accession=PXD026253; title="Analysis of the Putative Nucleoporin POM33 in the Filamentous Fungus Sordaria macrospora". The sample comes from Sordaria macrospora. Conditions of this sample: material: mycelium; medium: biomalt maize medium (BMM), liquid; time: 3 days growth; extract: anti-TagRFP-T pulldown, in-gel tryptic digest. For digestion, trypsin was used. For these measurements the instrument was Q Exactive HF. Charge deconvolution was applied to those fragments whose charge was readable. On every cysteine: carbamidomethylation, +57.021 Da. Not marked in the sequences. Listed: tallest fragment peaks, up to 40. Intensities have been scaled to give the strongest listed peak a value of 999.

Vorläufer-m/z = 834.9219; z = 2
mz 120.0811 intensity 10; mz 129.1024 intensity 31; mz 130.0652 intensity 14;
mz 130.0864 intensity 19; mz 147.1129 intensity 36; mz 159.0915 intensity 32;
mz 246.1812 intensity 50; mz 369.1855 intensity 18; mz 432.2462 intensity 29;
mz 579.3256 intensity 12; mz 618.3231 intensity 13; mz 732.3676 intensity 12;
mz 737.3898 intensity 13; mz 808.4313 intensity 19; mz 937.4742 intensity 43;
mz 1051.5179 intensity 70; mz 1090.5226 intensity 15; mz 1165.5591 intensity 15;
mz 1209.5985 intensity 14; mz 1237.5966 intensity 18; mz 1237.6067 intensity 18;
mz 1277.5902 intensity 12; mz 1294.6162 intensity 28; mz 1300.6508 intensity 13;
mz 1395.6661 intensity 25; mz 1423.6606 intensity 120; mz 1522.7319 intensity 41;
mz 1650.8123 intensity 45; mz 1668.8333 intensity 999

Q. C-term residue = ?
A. K, that is, lysine.

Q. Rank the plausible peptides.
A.
1) [-17.0265]-QTRPISAAENWGEVK - 0.99

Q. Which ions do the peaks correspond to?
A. 129.10 (y1-H2O); 130.09 (y1-NH3); 147.11 (y1); 159.09 (immonium W); 246.18 (y2); 369.19 (b3); 432.25 (y4); 579.33 (b5); 618.32 (y5); 732.37 (y6); 737.39 (b7); 808.43 (b8); 937.47 (b9); 1051.52 (b10); 1090.52 (y10); 1209.60 (a11); 1237.60 (b11); 1277.59 (b12-NH3); 1294.62 (b12); 1300.65 (y12); 1395.67 (a13); 1423.66 (b13); 1522.73 (b14); 1668.83 (precursor)

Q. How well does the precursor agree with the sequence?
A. By calculation the m/z is 834.9206, which means an error of +1.5 ppm.